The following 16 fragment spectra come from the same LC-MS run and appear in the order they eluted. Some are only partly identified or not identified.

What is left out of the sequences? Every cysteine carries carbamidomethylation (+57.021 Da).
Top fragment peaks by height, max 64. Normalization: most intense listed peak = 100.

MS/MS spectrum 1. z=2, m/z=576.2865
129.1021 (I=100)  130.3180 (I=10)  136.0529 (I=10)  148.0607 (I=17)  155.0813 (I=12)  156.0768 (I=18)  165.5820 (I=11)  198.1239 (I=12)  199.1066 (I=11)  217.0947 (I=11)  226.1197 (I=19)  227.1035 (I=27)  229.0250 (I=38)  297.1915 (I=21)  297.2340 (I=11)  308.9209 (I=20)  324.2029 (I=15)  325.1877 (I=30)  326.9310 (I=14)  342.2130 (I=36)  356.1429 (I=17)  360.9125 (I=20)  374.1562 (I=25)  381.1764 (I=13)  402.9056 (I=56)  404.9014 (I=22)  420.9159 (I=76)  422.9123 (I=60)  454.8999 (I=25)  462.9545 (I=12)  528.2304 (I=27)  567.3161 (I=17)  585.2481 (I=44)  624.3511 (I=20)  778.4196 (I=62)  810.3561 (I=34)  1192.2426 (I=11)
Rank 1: KVNPQGPGPEE
Probability: 99%
Modifications: none
Molecular formula: C49H78N14O18
Theoretical neutral mass: 1150.5619 Da
Protein match: Glypican-1 (GPC1, P35052)
Fragment assignments:
y1: 148.06
y3: 374.16
y5: 528.23
y6: 585.25
y8: 810.36
b3: 342.21
b5: 567.32
b6: 624.35
b8: 778.42
y3-18: 356.14
b3-18: 324.20
b3-17: 325.19
PGPE internal: 381.18

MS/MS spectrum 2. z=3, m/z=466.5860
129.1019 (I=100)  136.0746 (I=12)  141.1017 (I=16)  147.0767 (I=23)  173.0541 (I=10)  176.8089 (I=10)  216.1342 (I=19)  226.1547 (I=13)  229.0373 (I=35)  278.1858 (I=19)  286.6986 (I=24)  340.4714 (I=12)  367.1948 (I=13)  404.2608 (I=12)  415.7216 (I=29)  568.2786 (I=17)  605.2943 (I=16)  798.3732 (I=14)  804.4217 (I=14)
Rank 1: KKFPVTENSKGY
Probability: 90%
Modifications: none
Molecular formula: C64H100N16O19
Theoretical neutral mass: 1396.7351 Da
Protein match: Nicotinamide phosphoribosyltransferase (NAMPT, P43490)
Fragment assignments:
y3: 367.19
y5: 568.28
y7: 798.37
b2(2+): 129.10
b3: 404.26
SK internal: 216.13
immonium Y: 136.07

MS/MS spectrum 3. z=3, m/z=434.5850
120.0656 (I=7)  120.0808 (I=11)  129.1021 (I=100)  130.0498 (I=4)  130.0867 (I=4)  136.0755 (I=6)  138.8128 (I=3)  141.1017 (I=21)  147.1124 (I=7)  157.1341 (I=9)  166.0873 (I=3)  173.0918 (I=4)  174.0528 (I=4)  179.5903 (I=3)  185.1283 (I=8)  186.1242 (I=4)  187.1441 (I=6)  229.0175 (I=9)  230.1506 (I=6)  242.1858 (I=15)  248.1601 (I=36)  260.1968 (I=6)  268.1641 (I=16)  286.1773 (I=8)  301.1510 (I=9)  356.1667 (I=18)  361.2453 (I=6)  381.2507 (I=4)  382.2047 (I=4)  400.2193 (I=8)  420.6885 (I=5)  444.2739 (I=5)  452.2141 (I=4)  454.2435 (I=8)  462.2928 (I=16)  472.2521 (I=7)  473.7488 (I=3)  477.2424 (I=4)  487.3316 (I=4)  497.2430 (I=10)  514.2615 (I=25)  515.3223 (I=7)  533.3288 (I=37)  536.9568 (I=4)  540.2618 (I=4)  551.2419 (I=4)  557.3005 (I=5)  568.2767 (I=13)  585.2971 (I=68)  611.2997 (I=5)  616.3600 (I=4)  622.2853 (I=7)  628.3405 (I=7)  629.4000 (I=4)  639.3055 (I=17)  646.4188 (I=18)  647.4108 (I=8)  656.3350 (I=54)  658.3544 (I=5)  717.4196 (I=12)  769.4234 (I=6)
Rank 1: KNQTLTENLLK
Probability: 90%
Modifications: none
Molecular formula: C56H100N16O19
Theoretical neutral mass: 1300.7351 Da
Protein match: Early endosome antigen 1 (EEA1, Q15075)
Fragment assignments:
y1: 147.11
y2: 260.20
y3(2+): 187.14
y4: 487.33
y5: 616.36
y6: 717.42
b4: 472.25
y1-18: 129.10
y1-17: 130.09
y2-18: 242.19
b4-18: 454.24

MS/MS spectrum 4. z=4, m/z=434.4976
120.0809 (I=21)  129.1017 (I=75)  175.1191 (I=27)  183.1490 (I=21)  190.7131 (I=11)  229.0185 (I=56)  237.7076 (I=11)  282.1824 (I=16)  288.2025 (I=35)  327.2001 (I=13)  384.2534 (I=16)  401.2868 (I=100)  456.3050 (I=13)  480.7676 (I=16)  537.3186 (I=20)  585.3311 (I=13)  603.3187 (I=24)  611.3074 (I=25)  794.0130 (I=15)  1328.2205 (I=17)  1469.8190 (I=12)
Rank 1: KTPIAAGHPSM[Oxidation]NLLLR
Probability: 90%
Modifications: oxidation on M11
Molecular formula: C76H131N23O21S
Theoretical neutral mass: 1733.9611 Da
Protein match: Isocitrate dehydrogenase [NAD] subunit alpha, mitochondrial (IDH3A, P50213)
Fragment assignments:
y1: 175.12
y2: 288.20
y3: 401.29
b3: 327.20
b10(2+): 480.77
b12(2+): 611.31
PIA internal: 282.18

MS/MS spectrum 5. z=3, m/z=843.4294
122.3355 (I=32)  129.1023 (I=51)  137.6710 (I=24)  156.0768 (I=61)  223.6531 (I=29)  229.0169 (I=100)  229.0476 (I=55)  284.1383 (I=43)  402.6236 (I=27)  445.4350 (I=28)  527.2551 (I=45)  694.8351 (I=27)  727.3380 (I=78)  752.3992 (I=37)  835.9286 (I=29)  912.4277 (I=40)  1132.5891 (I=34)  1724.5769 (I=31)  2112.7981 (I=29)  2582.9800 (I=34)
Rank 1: KKIYQNIQDGSLDLNAAESGVQH
Probability: 90%
Modifications: none
Molecular formula: C108H174N32O38
Theoretical neutral mass: 2527.2667 Da
Protein match: Ras-related protein Rab-14 (RAB14, P61106)
Fragment assignments:
y1: 156.08
y2: 284.14
y5: 527.26
y7: 727.34
y9: 912.43
b2(2+): 129.10
b13(2+): 752.40

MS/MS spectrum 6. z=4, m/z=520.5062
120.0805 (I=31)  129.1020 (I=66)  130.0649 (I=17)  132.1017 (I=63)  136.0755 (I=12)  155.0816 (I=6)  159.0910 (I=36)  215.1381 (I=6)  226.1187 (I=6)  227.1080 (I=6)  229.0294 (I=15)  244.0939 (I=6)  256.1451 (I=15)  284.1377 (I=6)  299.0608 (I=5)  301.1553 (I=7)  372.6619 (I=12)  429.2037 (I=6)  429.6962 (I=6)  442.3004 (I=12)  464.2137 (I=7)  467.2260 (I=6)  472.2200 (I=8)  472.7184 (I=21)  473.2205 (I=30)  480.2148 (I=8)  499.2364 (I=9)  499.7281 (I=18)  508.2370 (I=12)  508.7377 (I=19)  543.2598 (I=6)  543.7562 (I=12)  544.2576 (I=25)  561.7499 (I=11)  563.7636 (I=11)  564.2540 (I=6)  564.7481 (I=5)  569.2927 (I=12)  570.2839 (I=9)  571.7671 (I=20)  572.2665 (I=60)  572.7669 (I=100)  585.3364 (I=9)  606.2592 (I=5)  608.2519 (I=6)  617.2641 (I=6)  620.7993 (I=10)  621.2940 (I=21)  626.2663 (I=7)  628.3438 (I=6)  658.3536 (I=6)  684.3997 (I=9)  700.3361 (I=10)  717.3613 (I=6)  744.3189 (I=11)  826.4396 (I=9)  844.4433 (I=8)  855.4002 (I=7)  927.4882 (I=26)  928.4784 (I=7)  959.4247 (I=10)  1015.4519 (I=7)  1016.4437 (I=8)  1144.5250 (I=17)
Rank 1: KVTLLDGTEYSCDLEKHA
Probability: 60%
Not ruled out: something unlisted, 40%
Fragment assignments:
y8: 959.42
y8(2+): 480.21
y9(2+): 561.75
y10(2+): 626.27
b4: 442.30
y4-17: 467.23
y10-18(2+): 617.26
immonium Y: 136.08

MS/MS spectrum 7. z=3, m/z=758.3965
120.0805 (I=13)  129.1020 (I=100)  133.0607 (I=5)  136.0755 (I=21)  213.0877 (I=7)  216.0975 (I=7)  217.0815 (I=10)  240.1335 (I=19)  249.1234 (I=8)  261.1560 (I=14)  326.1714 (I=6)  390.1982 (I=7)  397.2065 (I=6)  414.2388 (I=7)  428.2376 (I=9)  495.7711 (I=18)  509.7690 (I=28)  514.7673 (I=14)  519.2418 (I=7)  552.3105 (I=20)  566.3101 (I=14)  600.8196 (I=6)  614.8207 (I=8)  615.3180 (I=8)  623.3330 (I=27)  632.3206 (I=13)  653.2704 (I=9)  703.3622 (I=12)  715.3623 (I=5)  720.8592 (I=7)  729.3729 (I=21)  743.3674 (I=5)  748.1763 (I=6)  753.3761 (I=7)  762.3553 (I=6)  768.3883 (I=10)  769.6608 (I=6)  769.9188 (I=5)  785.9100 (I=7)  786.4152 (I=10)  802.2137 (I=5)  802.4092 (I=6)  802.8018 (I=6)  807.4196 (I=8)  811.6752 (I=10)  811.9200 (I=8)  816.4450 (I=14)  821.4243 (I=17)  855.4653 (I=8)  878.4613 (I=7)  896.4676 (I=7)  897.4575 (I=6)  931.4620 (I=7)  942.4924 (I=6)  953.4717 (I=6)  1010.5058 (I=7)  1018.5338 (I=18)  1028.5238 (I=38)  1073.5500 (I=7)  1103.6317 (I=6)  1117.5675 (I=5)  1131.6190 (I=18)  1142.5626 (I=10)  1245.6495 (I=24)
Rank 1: KEQERLAYINPDLALEEKN
Probability: 99%
Modifications: none
Molecular formula: C99H161N27O34
Theoretical neutral mass: 2272.1699 Da
Protein match: Stress-induced-phosphoprotein 1 (STIP1, P31948)
Fragment assignments:
y1: 133.06
y2: 261.16
y3: 390.20
y4: 519.24
y5: 632.32
y6: 703.36
y7: 816.45
y8: 931.46
y9: 1028.52
y9(2+): 514.77
y10: 1142.56
b7: 855.47
b7(2+): 428.24
b8: 1018.53
b8(2+): 509.77
b9: 1131.62
b9(2+): 566.31
b10: 1245.65
b10(2+): 623.33
b12(2+): 729.37
b13(2+): 785.91
b14(2+): 821.42
b16(2+): 942.49
y9-18: 1010.51
b2-18: 240.13
b4-18(2+): 249.12
b10-17(2+): 614.82
b12-17(2+): 720.86
PD internal: 213.09
PDL internal: 326.17
PDLA internal: 397.21
immonium Y: 136.08
b10-17(2+) iso1: 615.32
b13(2+) iso1: 786.42

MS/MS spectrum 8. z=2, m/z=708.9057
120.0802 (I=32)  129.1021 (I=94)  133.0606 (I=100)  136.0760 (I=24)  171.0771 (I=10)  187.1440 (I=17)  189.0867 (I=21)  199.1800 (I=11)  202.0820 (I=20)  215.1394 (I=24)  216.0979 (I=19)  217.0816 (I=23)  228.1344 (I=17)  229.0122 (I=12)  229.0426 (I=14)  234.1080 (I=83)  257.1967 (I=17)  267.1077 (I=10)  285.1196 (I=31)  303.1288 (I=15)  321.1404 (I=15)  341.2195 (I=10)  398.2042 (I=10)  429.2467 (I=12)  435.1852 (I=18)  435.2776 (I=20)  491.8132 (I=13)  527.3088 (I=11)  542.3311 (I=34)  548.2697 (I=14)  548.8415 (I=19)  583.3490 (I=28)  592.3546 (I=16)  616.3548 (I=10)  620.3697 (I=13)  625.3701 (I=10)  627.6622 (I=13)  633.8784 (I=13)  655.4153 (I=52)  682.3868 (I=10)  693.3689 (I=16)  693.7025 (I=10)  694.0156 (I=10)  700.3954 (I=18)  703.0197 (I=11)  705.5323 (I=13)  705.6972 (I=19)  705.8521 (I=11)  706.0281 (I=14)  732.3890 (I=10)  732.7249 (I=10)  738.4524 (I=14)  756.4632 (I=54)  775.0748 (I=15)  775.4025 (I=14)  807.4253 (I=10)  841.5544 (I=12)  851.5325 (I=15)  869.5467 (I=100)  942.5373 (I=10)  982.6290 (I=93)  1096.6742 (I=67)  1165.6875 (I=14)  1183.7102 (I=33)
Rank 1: KKGDILTLLNSTN
Probability: 99%
Modifications: none
Molecular formula: C61H109N17O21
Theoretical neutral mass: 1415.7984 Da
Protein match: Spectrin alpha chain, non-erythrocytic 1 (SPTAN1, Q13813)
Fragment assignments:
y1: 133.06
y2: 234.11
y3: 321.14
y4: 435.19
y5: 548.27
b2: 257.20
b4: 429.25
b5: 542.33
b6: 655.42
b7: 756.46
b8: 869.55
b8(2+): 435.28
b9: 982.63
b9(2+): 491.81
b10: 1096.67
b10(2+): 548.84
b11: 1183.71
b11(2+): 592.35
y2-18: 216.10
y2-17: 217.08
y3-18: 303.13
b7-18: 738.45
b8-18: 851.53
b11-18: 1165.69
b11-18(2+): 583.35
b12-18(2+): 633.88
a8: 841.55
p-17(2+): 700.40
ST-18 internal: 171.08
LT-28 internal: 187.14
ST internal: 189.09
NS internal: 202.08
LT internal: 215.14
LN internal: 228.13
LLN internal: 341.22

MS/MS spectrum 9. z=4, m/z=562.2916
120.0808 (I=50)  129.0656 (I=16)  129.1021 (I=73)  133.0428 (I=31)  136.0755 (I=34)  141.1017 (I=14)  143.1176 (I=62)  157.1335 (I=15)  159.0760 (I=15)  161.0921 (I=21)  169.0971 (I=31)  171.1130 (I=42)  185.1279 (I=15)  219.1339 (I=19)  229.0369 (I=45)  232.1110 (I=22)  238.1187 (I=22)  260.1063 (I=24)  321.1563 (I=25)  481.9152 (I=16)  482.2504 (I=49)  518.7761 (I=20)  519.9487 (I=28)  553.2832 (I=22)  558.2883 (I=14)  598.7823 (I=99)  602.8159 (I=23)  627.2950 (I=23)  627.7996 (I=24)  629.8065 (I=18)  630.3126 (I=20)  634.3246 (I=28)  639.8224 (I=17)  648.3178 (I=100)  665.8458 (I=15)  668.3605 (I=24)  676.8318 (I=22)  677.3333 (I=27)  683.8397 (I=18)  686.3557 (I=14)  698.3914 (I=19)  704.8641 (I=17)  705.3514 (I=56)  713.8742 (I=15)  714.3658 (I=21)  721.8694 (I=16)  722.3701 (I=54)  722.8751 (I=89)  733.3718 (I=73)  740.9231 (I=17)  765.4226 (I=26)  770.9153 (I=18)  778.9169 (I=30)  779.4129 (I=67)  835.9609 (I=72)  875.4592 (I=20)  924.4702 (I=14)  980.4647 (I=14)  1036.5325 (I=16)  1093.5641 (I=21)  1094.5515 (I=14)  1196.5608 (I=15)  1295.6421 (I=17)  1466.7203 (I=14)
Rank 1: KTVDNFVALATGEKGFGYKNS
Probability: 90%
Modifications: none
Molecular formula: C101H156N26O32
Theoretical neutral mass: 2245.1379 Da
Protein match: Peptidyl-prolyl cis-trans isomerase B (PPIB, P23284)
Fragment assignments:
y12(2+): 629.81
y13(2+): 686.36
y14(2+): 721.87
b5: 558.29
b6: 705.35
b8: 875.46
b20(3+): 714.37
y13-18(2+): 677.33
immonium F: 120.08
immonium Y: 136.08
y12(2+) iso1: 630.31

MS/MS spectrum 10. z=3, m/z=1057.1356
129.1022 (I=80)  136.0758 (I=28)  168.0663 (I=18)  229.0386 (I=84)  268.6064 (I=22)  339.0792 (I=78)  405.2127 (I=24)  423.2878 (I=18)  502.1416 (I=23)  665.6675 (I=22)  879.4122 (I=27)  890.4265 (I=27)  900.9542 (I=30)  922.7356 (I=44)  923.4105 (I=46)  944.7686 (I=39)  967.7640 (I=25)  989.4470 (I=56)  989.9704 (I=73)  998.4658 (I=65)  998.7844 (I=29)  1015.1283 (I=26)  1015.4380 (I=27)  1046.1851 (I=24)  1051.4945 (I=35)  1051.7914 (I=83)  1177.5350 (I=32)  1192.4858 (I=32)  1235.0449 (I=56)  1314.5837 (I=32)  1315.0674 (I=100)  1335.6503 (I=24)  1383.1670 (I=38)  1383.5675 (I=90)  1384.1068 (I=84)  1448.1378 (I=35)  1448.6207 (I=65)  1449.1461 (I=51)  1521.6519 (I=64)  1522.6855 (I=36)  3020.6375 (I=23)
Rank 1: KFEHCNFNDVTTRLRENELTYYCC
Probability: 90%
Modifications: only the fixed ones
Molecular formula: C135H201N39O44S3
Theoretical neutral mass: 3168.3852 Da
Protein match: CD59 glycoprotein (CD59, P13987)
Fragment assignments:
y2: 339.08
y3: 502.14
y18(2+): 1177.54
y20(2+): 1314.58
b3: 405.21
b9: 1192.49
immonium Y: 136.08

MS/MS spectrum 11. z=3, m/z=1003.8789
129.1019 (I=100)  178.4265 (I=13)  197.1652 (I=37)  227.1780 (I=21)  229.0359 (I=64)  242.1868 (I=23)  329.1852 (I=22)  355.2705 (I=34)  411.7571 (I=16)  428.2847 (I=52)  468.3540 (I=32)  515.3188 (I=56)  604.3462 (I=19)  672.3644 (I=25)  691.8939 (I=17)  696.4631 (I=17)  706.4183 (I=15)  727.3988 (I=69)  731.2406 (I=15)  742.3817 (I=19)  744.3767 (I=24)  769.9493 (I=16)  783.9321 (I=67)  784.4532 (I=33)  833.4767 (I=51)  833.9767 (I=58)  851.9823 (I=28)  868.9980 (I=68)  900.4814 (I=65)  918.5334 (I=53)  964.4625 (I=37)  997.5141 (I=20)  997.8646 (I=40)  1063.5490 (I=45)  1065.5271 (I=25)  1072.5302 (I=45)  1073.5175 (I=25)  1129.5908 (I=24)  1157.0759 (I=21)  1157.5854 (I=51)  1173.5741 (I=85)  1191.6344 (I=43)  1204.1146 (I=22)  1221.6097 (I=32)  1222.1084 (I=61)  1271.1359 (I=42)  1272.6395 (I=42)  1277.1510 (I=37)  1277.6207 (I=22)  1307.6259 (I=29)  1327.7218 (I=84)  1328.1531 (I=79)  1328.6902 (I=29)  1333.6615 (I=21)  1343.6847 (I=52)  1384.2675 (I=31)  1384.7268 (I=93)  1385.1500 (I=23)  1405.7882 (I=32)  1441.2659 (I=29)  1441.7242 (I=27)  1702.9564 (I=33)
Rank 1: KLVIVESCQRLGAIVAVTGDGVNDSPALK
Probability: 90%
Modifications: only the fixed ones
Molecular formula: C130H225N37O42S
Theoretical neutral mass: 3008.6329 Da
Protein match: Potassium-transporting ATPase alpha chain 1 (ATP4A, P20648)
Fragment assignments:
y4: 428.28
y5: 515.32
y7: 744.38
y9: 900.48
y11: 1072.53
y12: 1173.57
y13: 1272.64
y14: 1343.68
y27(2+): 1384.73
y28(2+): 1441.27
b2: 242.19
b14(2+): 784.45
b15(2+): 833.98
y1-18: 129.10
y10-18: 997.51
p-18(3+): 997.86
Further peaks fit a co-eluting peptide: KSQIFSTASDNQPTVTIKVYEGERPLT (3+, m/z 1003.85): b5 604.35, y6 672.36, b10 1065.53, y10 1191.63, b12 1307.63

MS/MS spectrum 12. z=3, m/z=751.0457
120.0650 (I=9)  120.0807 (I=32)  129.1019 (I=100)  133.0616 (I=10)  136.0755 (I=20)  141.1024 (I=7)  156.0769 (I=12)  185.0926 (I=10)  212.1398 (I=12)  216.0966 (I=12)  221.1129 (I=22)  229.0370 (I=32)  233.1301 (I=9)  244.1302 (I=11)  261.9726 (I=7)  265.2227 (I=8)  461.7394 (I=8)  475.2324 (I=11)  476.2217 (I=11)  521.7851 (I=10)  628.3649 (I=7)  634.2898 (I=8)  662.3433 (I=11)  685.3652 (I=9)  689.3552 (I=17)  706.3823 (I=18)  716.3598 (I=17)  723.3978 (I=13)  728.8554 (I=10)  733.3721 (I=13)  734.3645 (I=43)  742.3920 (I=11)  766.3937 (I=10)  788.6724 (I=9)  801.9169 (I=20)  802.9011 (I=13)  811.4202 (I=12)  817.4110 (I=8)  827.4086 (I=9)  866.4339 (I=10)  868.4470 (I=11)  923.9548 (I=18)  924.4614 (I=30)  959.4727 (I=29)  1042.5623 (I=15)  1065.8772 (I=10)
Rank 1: KHRGYLGVMPAYSAAEDALTT
Probability: 90%
Modifications: none
Molecular formula: C99H155N27O31S
Theoretical neutral mass: 2250.1103 Da
Protein match: Ketimine reductase mu-crystallin (CRYM, Q14894)
Fragment assignments:
y1: 120.07
y2: 221.11
b9: 1042.56
b9(2+): 521.79
b14(2+): 766.39
b15(2+): 801.92
b16(2+): 866.43
b17(2+): 923.95
b18(2+): 959.47
immonium Y: 136.08
b17(2+) iso1: 924.46

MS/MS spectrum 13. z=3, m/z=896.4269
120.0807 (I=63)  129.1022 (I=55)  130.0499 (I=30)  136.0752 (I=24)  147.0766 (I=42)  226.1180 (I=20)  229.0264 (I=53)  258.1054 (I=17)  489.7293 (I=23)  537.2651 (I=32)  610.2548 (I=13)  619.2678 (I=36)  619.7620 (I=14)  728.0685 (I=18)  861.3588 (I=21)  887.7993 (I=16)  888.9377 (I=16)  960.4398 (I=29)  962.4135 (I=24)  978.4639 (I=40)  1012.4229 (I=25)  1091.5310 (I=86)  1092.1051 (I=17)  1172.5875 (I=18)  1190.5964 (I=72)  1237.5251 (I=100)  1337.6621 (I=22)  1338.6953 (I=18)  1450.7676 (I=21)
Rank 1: KAQGFTEDTIVFLPQTDKCMTEQ
Probability: 90%
Modifications: only the fixed ones
Molecular formula: C116H183N29O40S2
Theoretical neutral mass: 2686.2619 Da
Protein match: Prostaglandin-H2 D-isomerase (PTGDS, P41222)
Fragment assignments:
y1: 147.08
y8: 1012.42
y10: 1237.53
y10(2+): 619.27
b9: 978.46
b9(2+): 489.73
b10: 1091.53
b11: 1190.60
b12: 1337.66
b13: 1450.77
y1-17: 130.05
y2-18: 258.11
y10-18(2+): 610.25
b9-18: 960.44
b10-18(2+): 537.27
b11-18: 1172.59
PQ internal: 226.12
immonium F: 120.08

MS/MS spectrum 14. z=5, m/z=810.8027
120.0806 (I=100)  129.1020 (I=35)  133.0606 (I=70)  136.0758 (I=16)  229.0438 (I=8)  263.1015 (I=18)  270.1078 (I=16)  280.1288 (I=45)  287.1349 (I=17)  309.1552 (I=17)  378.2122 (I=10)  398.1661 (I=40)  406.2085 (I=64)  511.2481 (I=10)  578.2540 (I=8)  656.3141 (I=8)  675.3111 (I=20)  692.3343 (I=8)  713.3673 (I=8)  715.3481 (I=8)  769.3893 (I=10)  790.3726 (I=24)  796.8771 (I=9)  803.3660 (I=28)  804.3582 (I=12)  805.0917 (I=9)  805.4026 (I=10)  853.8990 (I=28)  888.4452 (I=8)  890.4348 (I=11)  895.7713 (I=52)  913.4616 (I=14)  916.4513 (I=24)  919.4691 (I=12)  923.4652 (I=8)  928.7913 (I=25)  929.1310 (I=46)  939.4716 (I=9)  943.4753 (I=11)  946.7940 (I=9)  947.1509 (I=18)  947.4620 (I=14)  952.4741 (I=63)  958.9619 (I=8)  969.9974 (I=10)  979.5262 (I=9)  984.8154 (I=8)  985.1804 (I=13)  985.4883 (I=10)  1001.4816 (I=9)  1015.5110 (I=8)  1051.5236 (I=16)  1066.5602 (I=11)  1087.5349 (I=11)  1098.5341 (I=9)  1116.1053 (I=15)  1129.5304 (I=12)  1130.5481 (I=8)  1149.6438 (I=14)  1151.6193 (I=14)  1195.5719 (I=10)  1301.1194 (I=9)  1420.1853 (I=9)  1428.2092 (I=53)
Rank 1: KKFFDANYDGKDYNPLLARQGQDVAPPPNPGDQIFN
Probability: 90%
Modifications: none
Molecular formula: C183H269N49O56
Theoretical neutral mass: 4048.9708 Da
Protein match: Microtubule-associated protein RP/EB family member 3 (MAPRE3, Q9UPY8)
Fragment assignments:
y1: 133.06
y2: 280.13
y7: 790.37
y11: 1195.57
b2(2+): 129.10
b9: 1129.53
b12(2+): 715.35
b13(2+): 796.88
b14(2+): 853.90
b16(2+): 958.96
b17(2+): 1015.51
b23(3+): 895.77
b24(3+): 928.79
b25(2+): 1428.21
b25(3+): 952.47
b26(3+): 984.82
b29(3+): 1087.53
y2-17: 263.10
y6-18: 675.31
PGD internal: 270.11
PPN internal: 309.16
PGDQ internal: 398.17
PPPN internal: 406.21
PGDQI internal: 511.25
PPNPGD internal: 578.25
immonium F: 120.08
immonium Y: 136.08
b24(3+) iso1: 929.13

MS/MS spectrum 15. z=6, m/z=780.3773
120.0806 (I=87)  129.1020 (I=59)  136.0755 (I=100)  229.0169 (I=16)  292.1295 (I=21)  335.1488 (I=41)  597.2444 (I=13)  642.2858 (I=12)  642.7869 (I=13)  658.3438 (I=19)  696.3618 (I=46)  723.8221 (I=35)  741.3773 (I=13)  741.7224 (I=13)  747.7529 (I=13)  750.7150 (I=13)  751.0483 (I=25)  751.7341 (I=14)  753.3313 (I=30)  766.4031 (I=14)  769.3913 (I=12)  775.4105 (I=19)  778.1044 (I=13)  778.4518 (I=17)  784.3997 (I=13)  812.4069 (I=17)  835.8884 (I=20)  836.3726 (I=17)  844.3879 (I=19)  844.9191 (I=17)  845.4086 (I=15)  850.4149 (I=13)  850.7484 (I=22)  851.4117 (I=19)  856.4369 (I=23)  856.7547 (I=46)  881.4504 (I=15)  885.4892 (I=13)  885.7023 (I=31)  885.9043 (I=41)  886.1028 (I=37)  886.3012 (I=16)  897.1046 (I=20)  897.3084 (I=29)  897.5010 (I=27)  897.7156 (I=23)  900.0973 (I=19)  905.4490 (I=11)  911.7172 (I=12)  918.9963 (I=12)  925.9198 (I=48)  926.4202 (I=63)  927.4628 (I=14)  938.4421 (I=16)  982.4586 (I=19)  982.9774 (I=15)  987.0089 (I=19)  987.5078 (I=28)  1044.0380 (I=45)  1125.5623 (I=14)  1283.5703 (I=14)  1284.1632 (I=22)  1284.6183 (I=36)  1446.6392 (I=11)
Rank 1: KTTIQRGLVLRNESCSENYTTDFIYQLYSEEGKGVFDCR
Probability: 90%
Modifications: only the fixed ones
Molecular formula: C202H314N56O68S2
Theoretical neutral mass: 4676.2275 Da
Protein match: ATP-dependent 6-phosphofructokinase, platelet type (PFKP, Q01813)
Fragment assignments:
y2: 335.15
y4: 597.24
y6: 753.33
y8: 938.44
y11: 1283.57
y11(2+): 642.29
y12: 1446.64
y12(2+): 723.82
y14(2+): 844.39
y15(2+): 925.92
y16(2+): 982.46
b17(2+): 987.01
b17(3+): 658.34
b18(2+): 1044.04
b18(3+): 696.36
b19(2+): 1125.56
b19(3+): 750.72
b20(3+): 784.40
b22(3+): 856.44
b23(3+): 905.45
y14-17(2+): 835.89
YQ internal: 292.13
immonium F: 120.08
immonium Y: 136.08
y11(2+) iso1: 642.79
b19(3+) iso1: 751.05
y15(2+) iso1: 926.42
b17(2+) iso1: 987.51

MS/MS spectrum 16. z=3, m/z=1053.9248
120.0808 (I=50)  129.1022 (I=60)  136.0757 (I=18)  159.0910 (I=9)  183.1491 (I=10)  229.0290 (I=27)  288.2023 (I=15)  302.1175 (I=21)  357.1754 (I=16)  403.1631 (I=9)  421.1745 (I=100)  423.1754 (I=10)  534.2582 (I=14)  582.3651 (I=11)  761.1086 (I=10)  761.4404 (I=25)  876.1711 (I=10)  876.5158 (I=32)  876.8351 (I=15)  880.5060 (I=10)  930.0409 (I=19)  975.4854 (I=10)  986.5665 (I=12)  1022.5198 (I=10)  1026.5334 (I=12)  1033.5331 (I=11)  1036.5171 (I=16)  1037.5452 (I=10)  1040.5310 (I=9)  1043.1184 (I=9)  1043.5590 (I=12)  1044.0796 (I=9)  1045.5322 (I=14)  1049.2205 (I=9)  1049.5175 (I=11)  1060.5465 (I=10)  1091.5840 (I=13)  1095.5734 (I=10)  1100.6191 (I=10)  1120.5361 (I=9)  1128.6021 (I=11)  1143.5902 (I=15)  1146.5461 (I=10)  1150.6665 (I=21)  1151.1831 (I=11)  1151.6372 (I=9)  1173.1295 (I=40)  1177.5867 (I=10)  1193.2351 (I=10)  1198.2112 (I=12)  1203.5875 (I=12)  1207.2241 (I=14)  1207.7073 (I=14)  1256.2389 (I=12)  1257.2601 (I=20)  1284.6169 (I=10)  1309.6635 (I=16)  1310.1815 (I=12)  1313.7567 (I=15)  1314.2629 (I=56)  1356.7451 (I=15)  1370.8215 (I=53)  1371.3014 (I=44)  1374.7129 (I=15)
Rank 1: KGISPVPINLRVYSPHVLNLTLVDLPGM[Oxidation]T
Probability: 60%
Not ruled out: something unlisted, 40%
Fragment assignments:
y4: 421.17
y5: 534.26
b6: 582.37
b23(2+): 1256.24
b24(2+): 1313.76
y4-64: 357.18
y4-18: 403.16
immonium Y: 136.08

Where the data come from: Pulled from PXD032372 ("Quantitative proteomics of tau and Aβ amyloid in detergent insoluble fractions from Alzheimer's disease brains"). Taxonomy: Homo sapiens. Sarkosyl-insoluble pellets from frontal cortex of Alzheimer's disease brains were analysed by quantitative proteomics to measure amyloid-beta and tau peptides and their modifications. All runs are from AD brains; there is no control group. Conditions of this sample: material: frontal cortex; clinical group: Alzheimer's disease. Digestion was done with Lys-N. Acquisition details: instrument Orbitrap Eclipse, fragmentation HCD.